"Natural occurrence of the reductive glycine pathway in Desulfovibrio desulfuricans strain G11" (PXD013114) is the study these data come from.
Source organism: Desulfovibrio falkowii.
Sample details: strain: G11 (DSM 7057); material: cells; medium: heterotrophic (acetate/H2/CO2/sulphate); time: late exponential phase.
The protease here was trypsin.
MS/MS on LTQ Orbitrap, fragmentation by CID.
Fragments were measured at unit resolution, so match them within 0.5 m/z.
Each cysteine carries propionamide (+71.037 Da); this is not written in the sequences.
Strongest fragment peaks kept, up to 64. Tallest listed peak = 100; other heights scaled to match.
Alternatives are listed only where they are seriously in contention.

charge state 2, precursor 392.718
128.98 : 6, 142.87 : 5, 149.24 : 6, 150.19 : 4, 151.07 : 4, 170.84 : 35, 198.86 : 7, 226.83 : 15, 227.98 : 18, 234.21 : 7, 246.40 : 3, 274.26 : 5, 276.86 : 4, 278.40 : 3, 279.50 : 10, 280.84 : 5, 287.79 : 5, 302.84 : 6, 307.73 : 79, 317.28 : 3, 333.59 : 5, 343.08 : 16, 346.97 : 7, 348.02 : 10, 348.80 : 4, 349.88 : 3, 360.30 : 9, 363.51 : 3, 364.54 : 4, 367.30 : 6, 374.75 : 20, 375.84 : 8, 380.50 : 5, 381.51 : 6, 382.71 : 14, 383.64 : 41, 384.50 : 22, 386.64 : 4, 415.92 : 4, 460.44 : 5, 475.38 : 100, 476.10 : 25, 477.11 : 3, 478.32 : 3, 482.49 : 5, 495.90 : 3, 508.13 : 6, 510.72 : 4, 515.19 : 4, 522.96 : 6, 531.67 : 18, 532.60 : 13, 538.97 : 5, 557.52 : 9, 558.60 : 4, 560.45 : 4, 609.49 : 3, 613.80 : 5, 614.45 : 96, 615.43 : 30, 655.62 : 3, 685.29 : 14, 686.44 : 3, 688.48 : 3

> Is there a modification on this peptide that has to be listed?
No.

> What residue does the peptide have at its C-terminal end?
R = arginine.

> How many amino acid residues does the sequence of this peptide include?
The peptide is 8 residues long.

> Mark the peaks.
170.84: b2 | 227.98: b3 | 274.26: y2 | 279.50: y5^2+ | 307.73: y6^2+ | 343.08: y7^2+ | 383.64: p-18^2+ | 557.52: y5 | 558.60: y5 M+1 | 614.45: y6 | 615.43: y6 M+1 | 685.29: y7 | 686.44: y7 M+1

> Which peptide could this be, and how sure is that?
VAGPGEVR [98%]